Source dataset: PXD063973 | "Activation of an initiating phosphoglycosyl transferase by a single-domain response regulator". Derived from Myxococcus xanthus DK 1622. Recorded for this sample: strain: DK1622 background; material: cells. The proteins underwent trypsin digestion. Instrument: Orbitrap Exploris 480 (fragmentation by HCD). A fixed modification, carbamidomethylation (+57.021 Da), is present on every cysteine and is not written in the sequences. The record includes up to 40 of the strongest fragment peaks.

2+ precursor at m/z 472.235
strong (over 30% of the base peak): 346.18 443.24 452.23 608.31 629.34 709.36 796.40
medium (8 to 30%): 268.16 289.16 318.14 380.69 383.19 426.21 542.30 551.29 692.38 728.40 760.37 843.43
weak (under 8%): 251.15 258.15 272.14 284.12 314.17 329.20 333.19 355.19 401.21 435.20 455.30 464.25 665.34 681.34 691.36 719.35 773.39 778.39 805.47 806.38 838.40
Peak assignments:
mz,ion
289.16,y3
452.23,y4
551.29,y5
608.31,y6
709.36,y7
796.40,y8
272.14,y3-17
435.20,y4-17
346.18,y7-18(2+)
778.39,y8-18
318.14,b3-18
258.15,int(TGV)
Proposed sequence: FSTGVYGGR, almost certain
PTMs: none
Monoisotopic mass: 942.4559 Da
Matched intensity: 57%
Cleavages seen: 6 of 8
Measured neutral mass: 942.455 Da